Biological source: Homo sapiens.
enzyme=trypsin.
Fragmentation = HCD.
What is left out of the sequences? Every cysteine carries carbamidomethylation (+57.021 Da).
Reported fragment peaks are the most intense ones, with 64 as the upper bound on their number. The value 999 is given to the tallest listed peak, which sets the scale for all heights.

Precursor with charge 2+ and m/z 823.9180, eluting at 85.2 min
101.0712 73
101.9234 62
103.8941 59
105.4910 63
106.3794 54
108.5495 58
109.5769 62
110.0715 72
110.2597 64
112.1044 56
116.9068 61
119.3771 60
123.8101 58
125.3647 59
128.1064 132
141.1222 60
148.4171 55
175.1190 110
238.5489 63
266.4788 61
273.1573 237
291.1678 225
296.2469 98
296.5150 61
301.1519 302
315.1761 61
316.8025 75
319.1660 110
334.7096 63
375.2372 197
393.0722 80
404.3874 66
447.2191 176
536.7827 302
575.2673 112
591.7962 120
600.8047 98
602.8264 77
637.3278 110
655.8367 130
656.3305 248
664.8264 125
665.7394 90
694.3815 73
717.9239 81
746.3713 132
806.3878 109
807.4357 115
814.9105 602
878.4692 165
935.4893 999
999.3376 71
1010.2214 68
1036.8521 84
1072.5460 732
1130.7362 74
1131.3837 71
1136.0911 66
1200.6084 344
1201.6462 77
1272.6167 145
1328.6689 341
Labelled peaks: 175.1190 (y1 +R); 375.2372 (y3 +VT); 637.3278 (y5 +FD); 807.4357 (y7 +GL); 878.4692 (y8 +A); 935.4893 (y9 +G); 1072.5460 (y10 +H); 536.7827 (y10++); 1200.6084 (y11 +Q); 600.8047 (y11++); 1328.6689 (y12 +Q); 664.8264 (y12++); 746.3713 (y13++ +Y); 319.1660 (b2 +[+42.0106]-LY); 447.2191 (b3 +Q); 1272.6167 (b11); 591.7962 (y11-H2O++); 655.8367 (y12-H2O++); 656.3305 (y12-NH3++); 301.1519 (b2-H2O); 128.1064 (a1); 291.1678 (a2); 814.9105 (parent-H2O++); 101.0712 (imm Q); 110.0715 (imm H)
Assignment: [+42.0106]-LYQQHGAGLFDVTR
Estimated probability: 99%
Alternative assignments: none found
Formula: C74H111N21O22; Matched intensity: 69%; Source protein: Tripeptidyl-peptidase 1 (TPP1, O14773); Measured neutral mass: 1645.821 Da